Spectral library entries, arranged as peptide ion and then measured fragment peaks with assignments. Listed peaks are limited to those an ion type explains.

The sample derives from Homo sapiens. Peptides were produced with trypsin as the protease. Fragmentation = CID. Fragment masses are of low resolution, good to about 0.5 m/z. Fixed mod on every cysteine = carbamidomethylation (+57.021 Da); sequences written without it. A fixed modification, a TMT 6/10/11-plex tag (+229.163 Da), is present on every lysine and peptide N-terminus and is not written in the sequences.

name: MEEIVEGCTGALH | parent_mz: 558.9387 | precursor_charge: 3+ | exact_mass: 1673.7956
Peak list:
[340.16]=14 y(3)
[397.26]=37 y(4)
[416.43]=100 b(5)^2
[422.99]=36 y(8)^2
[472.18]=32 y(9)^2 or b(2)-H2O
[480.68]=54 b(6)^2
[498.28]=24 y(5)
[509.45]=56 b(7)^2
[584.36]=12 y(11)-H2O^2
[619.28]=31 b(3)
[658.20]=24 y(6)
[659.49]=32 b(10)-H2O^2
[697.34]=10 y(7)-H2O
[715.29]=86 y(7)
[716.36]=17 y(7) iso1
[732.31]=94 b(4)
[733.35]=27 b(4) iso1
[760.55]=11 b(12)^2
[831.43]=46 b(5)
[832.44]=16 b(5) iso1
[844.36]=51 y(8)
[845.40]=13 y(8) iso1
[960.39]=11 b(6)
Estimated confidence: confident, 99%